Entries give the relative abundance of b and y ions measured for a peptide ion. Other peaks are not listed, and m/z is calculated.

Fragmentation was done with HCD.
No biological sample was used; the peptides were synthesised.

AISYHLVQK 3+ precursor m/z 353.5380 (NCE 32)
147.113 / 23% [y1]
185.128 / 11% [b2]
244.166 / 1% [y4++]
275.171 / 11% [y2]
312.695 / 44% [y5++]
374.240 / 11% [y3]
392.721 / 1% [b7++]
394.227 / 8% [y6++]
435.224 / 1% [b4]
437.743 / 100% [y7++]
487.324 / 19% [y4]
494.285 / 8% [y8++]
572.283 / 1% [b5]
624.383 / 35% [y5]
787.446 / 4% [y6]
874.478 / 3% [y7]

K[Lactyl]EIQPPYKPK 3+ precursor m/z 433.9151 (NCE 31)
147.113 / 100% [y1]
244.166 / 25% [y2]
268.166 / 3% [y4++]
316.692 / 11% [y5++]
330.166 / 69% [b2]
334.684 / 2% [b5++]
365.218 / 44% [y6++]
372.261 / 10% [y3]
443.250 / 63% [b3]
535.324 / 13% [y4]
550.311 / 3% [y9++]
571.309 / 33% [b4]
577.316 / 20% [b9++]
632.377 / 64% [y5]
729.429 / 71% [y6]
928.477 / 2% [b7]

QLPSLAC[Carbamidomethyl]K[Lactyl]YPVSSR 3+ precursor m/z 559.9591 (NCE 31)
175.119 / 18% [y1]
242.150 / 17% [b2]
273.156 / 23% [y5++]
349.183 / 16% [y3]
354.687 / 3% [y6++]
448.251 / 7% [y4]
539.319 / 5% [b5]
545.304 / 100% [y5]
610.356 / 6% [b6]
708.367 / 24% [y6]
718.864 / 7% [y12++]
908.484 / 10% [y7]

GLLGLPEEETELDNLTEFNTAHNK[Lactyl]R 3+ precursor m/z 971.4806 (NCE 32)
171.113 / 30% [b2]
175.119 / 20% [y1]
284.197 / 21% [b3]
313.672 / 1% [y4++]
341.218 / 100% [b4]
349.191 / 1% [y5++]
375.235 / 8% [y2]
399.714 / 1% [y6++]
454.302 / 20% [b5]
456.736 / 1% [y7++]
489.278 / 20% [y3]
530.270 / 5% [y8++]
551.355 / 1% [b6]
594.791 / 1% [y9++]
626.337 / 22% [y4]
645.315 / 4% [y10++]
680.398 / 1% [b7]
697.374 / 21% [y5]
701.857 / 2% [y11++]
758.879 / 5% [y12++]
798.422 / 14% [y6]
809.440 / 1% [b8]
816.392 / 5% [y13++]
872.934 / 5% [y14++]
912.465 / 20% [y7]
937.456 / 6% [y15++]
987.979 / 13% [y16++]
1039.531 / 3% [b10]
1052.501 / 7% [y17++]
1059.533 / 17% [y8]
1117.022 / 7% [y18++]
1168.573 / 1% [b11]
1181.543 / 4% [y19++]
1188.576 / 15% [y9]
1212.582 / 1% [b22++]
1230.070 / 87% [y20++]
1281.657 / 1% [b12]
1286.612 / 3% [y21++]
1289.623 / 27% [y10]
1315.122 / 3% [y22++]
1371.664 / 1% [y23++]
1402.707 / 7% [y11]
1510.727 / 1% [b14]
1516.750 / 14% [y12]
1631.777 / 5% [y13]
1744.861 / 3% [y14]
1873.904 / 1% [y15]
1974.952 / 1% [y16]

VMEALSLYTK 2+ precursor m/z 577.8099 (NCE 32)
147.113 / 76% [y1]
231.116 / 84% [b2]
248.160 / 26% [y2]
360.159 / 34% [b3]
411.224 / 29% [y3]
431.196 / 15% [b4]
524.308 / 13% [y4]
544.280 / 6% [b5]
611.340 / 50% [y5]
724.424 / 28% [y6]
744.396 / 1% [b7]
795.461 / 59% [y7]
907.459 / 2% [b8]
924.504 / 100% [y8]
1008.507 / 3% [b9]
1055.544 / 24% [y9]

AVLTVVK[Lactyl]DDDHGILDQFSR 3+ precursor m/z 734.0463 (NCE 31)
171.113 / 100% [b2]
175.119 / 15% [y1]
262.151 / 9% [y2]
284.197 / 11% [b3]
383.198 / 1% [y6++]
385.245 / 11% [b4]
409.219 / 11% [y3]
484.313 / 3% [b5]
536.780 / 4% [y9++]
537.278 / 47% [y4]
583.381 / 2% [b6]
594.294 / 6% [y10++]
633.322 / 5% [b11++]
651.807 / 11% [y11++]
652.305 / 27% [y5]
709.321 / 21% [y12++]
765.389 / 26% [y6]
809.379 / 52% [y13++]
858.913 / 89% [y14++]
878.473 / 6% [y7]
898.524 / 1% [b8]
908.447 / 34% [y15++]
935.495 / 34% [y8]
958.971 / 60% [y16++]
1015.513 / 21% [y17++]
1072.553 / 22% [y9]
1187.580 / 12% [y10]
1265.637 / 5% [b11]
1302.607 / 9% [y11]
1417.634 / 9% [y12]
1617.750 / 6% [y13]
1716.819 / 3% [y14]

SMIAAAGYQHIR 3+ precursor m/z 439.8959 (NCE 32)
175.119 / 79% [y1]
219.080 / 100% [b2]
288.203 / 15% [y2]
358.696 / 28% [y5++]
387.206 / 74% [y6++]
422.725 / 69% [y7++]
425.262 / 34% [y3]
458.243 / 96% [y8++]
493.762 / 63% [y9++]
550.304 / 24% [y10++]
553.320 / 58% [y4]
716.384 / 35% [y5]
773.405 / 78% [y6]
844.442 / 63% [y7]
915.480 / 32% [y8]
986.517 / 4% [y9]

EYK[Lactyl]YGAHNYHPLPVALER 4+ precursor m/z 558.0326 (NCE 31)
175.119 / 22% [y1]
209.126 / 1% [y3++]
244.645 / 1% [y4++]
293.113 / 3% [b2]
304.162 / 4% [y2]
342.706 / 44% [y6++]
399.248 / 5% [y7++]
417.246 / 9% [y3]
447.774 / 1% [y8++]
478.214 / 1% [b11+++]
488.283 / 38% [y4]
493.229 / 2% [b3]
506.272 / 3% [y13+++]
525.279 / 2% [y14+++]
579.634 / 2% [y15+++]
587.351 / 11% [y5]
599.762 / 1% [b9++]
654.857 / 3% [y11++]
668.291 / 3% [b10++]
684.404 / 100% [y6]
713.314 / 1% [b5]
716.818 / 1% [b11++]
787.415 / 8% [y14++]
797.488 / 3% [y7]
868.947 / 1% [y15++]
894.541 / 6% [y8]
1031.600 / 2% [y9]
1198.516 / 3% [b9]

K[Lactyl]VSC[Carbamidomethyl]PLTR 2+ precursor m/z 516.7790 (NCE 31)
175.119 / 100% [y1]
243.655 / 2% [y4++]
276.167 / 12% [y2]
300.192 / 42% [b2]
322.657 / 1% [b5++]
367.187 / 2% [y6++]
387.224 / 18% [b3]
389.251 / 7% [y3]
429.723 / 1% [b7++]
486.303 / 53% [y4]
644.307 / 5% [b5]
646.334 / 1% [y5]
733.366 / 3% [y6]
832.435 / 4% [y7]
858.439 / 1% [b7]

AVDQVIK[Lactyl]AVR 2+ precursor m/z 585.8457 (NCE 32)
171.113 / 59% [b2]
175.119 / 100% [y1]
274.187 / 8% [y2]
286.140 / 26% [b3]
345.224 / 21% [y3]
414.198 / 26% [b4]
513.267 / 19% [b5]
545.341 / 73% [y4]
658.425 / 93% [y5]
757.493 / 71% [y6]
826.467 / 7% [b7]
885.552 / 25% [y7]
1000.579 / 72% [y8]

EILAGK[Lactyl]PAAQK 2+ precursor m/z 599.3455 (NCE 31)
147.113 / 9% [y1]
243.134 / 53% [b2]
275.171 / 4% [y2]
346.208 / 14% [y3]
356.218 / 7% [b3]
357.711 / 4% [y6++]
417.246 / 2% [y4]
421.740 / 3% [y8++]
478.282 / 6% [y9++]
484.277 / 8% [b5]
514.298 / 100% [y5]
526.293 / 5% [b10++]
684.393 / 2% [b6]
714.414 / 15% [y6]
771.436 / 71% [y7]
842.473 / 49% [y8]
852.483 / 1% [b8]
955.557 / 23% [y9]

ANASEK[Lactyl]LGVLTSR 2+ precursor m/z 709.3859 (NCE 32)
175.119 / 23% [y1]
186.087 / 70% [b2]
257.124 / 26% [b3]
262.151 / 14% [y2]
337.161 / 1% [b6++]
344.156 / 9% [b4]
363.199 / 30% [y3]
473.199 / 6% [b5]
473.290 / 5% [y8++]
476.283 / 29% [y4]
537.811 / 2% [y9++]
575.351 / 10% [y5]
578.814 / 3% [b11++]
581.327 / 4% [y10++]
632.373 / 100% [y6]
745.457 / 57% [y7]
786.399 / 1% [b7]
945.573 / 36% [y8]
1074.615 / 30% [y9]
1161.647 / 38% [y10]
1232.684 / 27% [y11]